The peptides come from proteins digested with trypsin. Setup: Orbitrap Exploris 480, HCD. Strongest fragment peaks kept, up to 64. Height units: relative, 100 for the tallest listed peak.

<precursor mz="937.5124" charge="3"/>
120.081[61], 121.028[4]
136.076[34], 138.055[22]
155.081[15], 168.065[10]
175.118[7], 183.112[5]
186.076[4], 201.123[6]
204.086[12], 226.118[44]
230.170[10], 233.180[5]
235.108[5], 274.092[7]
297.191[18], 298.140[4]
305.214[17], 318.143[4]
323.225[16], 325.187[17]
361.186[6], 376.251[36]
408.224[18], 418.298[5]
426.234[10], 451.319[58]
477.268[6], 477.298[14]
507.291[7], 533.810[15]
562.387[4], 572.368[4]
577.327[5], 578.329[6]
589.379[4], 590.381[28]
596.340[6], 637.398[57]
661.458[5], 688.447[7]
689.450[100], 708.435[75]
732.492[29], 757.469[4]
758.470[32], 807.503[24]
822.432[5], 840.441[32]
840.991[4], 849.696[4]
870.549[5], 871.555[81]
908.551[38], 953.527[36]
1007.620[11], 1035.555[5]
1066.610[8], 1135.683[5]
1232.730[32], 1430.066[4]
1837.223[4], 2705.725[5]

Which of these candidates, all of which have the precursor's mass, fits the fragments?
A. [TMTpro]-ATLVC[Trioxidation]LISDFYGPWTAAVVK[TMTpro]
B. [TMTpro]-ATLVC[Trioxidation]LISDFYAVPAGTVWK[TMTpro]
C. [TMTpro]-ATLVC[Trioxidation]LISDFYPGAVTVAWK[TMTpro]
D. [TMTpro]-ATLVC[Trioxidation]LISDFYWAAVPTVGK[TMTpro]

Option C.

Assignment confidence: probable
Peak annotations: 120.081 is immonium F, 136.076 is immonium Y, 155.081 is internal PG, 183.112 is internal IS-H2O, 201.123 is internal IS, 226.118 is internal PGA, 305.214 is cleaved tag, 318.143 is internal YPG, 325.187 is internal PGAV, 376.251 is b1+, 426.234 is internal PGAVT, 451.319 is y1+, 477.298 is b2+, 562.387 is a3+, 572.368 is b3-H2O+, 590.381 is b3+, 637.398 is y2+, 661.458 is a4+, 689.450 is b4+, 708.435 is y3+, 807.503 is y4+, 822.432 is b5-H2O+, 840.441 is b5+, 908.551 is y5+, 953.527 is b6+, 1007.620 is y6+, 1066.610 is b7+, 1135.683 is y8+, 1232.730 is y9+